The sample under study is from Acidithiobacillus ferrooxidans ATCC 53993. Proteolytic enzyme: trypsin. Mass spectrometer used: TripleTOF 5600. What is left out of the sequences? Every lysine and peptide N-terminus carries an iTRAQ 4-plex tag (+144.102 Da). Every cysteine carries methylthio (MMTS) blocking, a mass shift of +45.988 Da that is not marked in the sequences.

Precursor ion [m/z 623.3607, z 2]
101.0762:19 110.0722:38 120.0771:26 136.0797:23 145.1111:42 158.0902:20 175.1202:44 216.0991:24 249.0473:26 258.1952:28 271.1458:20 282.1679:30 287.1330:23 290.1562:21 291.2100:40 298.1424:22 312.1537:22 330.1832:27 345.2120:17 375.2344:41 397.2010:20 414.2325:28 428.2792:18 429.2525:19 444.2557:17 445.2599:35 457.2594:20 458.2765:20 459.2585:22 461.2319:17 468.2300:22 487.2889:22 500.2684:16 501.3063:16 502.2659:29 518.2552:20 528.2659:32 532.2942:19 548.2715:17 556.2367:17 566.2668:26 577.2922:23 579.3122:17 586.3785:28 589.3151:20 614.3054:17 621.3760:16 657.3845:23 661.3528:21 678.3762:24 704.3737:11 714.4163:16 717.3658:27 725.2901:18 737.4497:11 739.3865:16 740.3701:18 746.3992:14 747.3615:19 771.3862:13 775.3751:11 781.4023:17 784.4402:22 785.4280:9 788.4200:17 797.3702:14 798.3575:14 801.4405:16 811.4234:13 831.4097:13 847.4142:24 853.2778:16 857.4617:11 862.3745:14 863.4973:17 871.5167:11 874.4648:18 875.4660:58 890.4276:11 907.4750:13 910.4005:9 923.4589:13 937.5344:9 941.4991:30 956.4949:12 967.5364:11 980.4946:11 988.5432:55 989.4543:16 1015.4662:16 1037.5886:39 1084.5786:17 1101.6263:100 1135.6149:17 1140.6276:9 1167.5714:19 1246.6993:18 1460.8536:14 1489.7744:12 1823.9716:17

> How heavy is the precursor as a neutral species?
Neutral mass: 1244.707 Da; formula: (m/z − 1.00728) × 2.

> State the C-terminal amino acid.
R, that is, arginine.

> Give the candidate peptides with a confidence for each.
LISQAVDLSR
How sure: 99%

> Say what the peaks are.
  175.1202 y1
  375.2344 y3
  788.4200 y7
  875.4660 y8
  988.5432 y9
  258.1952 b1
  586.3785 b4
  871.5167 b7
  158.0902 y1-NH3
  771.3862 y7-NH3
  857.4617 y8-H2O
  145.1111 cleaved tag